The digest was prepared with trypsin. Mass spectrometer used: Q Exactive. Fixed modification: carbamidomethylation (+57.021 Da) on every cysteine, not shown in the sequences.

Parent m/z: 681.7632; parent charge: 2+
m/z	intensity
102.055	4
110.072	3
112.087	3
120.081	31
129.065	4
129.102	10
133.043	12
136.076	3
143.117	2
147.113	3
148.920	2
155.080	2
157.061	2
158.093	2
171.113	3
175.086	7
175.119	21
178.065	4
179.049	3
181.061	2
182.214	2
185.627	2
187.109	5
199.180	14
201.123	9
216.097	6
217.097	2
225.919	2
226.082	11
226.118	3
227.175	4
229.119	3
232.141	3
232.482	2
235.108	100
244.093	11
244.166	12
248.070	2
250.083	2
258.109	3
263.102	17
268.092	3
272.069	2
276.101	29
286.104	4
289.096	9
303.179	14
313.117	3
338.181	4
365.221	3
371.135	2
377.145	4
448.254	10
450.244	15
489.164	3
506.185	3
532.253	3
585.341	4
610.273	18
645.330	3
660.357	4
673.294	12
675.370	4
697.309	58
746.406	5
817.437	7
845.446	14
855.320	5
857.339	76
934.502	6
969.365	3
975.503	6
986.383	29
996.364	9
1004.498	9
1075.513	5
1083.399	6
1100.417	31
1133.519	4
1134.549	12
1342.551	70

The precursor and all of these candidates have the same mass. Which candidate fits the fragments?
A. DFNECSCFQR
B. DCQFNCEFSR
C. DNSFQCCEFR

A (DFNECSCFQR). The b and y ions that match come to 11 for A, 1 for B and 1 for C.

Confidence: almost certain
Ion assignments: imm. E 102.055, imm. R-NH3 112.087, imm. F 120.081, imm. C(cam) 133.043, y1-NH3+ 158.093, y1+ 175.119, int(NE-CO) 216.097, int(NE-H2O) 226.082, a2+ 235.108, int(NE) 244.093, int(CS) 248.070, b2+ 263.102, y2+ 303.179, b3+ 377.145, y3+ 450.244, b4-NH3+ 489.164, b4+ 506.185, y4+ 610.273, y5+ 697.309, y6+ 857.339, y7-NH3+ 969.365, y7+ 986.383, y8-NH3+ 1083.399, y8+ 1100.417